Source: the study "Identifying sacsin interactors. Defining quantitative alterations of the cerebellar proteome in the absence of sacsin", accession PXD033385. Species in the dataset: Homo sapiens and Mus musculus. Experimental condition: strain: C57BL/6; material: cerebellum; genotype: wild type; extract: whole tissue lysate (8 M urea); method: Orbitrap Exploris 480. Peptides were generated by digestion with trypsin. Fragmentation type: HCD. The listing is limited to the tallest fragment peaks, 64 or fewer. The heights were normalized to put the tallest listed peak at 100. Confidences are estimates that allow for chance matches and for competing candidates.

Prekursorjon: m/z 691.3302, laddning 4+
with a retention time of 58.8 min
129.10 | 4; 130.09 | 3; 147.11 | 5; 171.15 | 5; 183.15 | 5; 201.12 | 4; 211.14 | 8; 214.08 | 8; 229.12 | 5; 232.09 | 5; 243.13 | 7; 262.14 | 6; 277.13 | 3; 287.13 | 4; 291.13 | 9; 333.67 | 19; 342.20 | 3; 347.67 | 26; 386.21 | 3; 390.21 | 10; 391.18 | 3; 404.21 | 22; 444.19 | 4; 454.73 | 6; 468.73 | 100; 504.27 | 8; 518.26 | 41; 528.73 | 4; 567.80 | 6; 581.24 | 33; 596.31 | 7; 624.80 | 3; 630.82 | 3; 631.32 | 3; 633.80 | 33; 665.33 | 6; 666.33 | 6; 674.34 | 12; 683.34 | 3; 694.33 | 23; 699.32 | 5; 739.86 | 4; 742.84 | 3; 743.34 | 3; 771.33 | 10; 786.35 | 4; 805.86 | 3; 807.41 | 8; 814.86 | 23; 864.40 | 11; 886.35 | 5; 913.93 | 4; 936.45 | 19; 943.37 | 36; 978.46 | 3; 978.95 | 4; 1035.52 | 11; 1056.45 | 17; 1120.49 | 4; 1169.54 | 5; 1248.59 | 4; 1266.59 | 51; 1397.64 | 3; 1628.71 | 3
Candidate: DGRDHIIEVVGSSMPLIGDHQDEDK (0.99)
Chemical formula: C115H184N34O43S
Intensity explained: 90%
Precursor neutral mass: 2761.292 Da
Interpreted peaks:
- y1-H2O, 129.10
- y1-NH3, 130.09
- y1, 147.11
- internal PL-CO, 183.15
- internal EV-CO, 201.12
- internal PL, 211.14
- b4-NH3²⁺, 214.08
- internal EV, 229.12
- internal GSS, 232.09
- internal IE, 243.13
- y2, 262.14
- b5²⁺, 291.13
- internal IEV, 342.20
- b6²⁺, 347.67
- y3, 391.18
- b7²⁺, 404.21
- b4, 444.19
- b8²⁺, 468.73
- b9²⁺, 518.26
- y9²⁺, 528.73
- b10²⁺, 567.80
- b5, 581.24
- b11²⁺, 596.31
- y11-H2O²⁺, 624.80
- b12-H2O²⁺, 630.82
- b12-H2O²⁺ iso1, 631.32
- y11²⁺, 633.80
- a6, 666.33
- b13-H2O²⁺, 674.34
- b13²⁺, 683.34
- b6, 694.33
- y12²⁺, 699.32
- b14-H2O²⁺, 739.86
- y13²⁺, 742.84
- y13²⁺ iso1, 743.34
- y6, 771.33
- y14²⁺, 786.35
- y15-H2O²⁺, 805.86
- b7, 807.41
- y15²⁺, 814.86
- y16²⁺, 864.40
- y7, 886.35
- y17²⁺, 913.93
- b8, 936.45
- y8, 943.37
- y18²⁺, 978.46
- y18²⁺ iso1, 978.95
- b9, 1035.52
- y9, 1056.45
- y10, 1169.54
- y11-H2O, 1248.59
- y11, 1266.59
- y12, 1397.64
- y15, 1628.71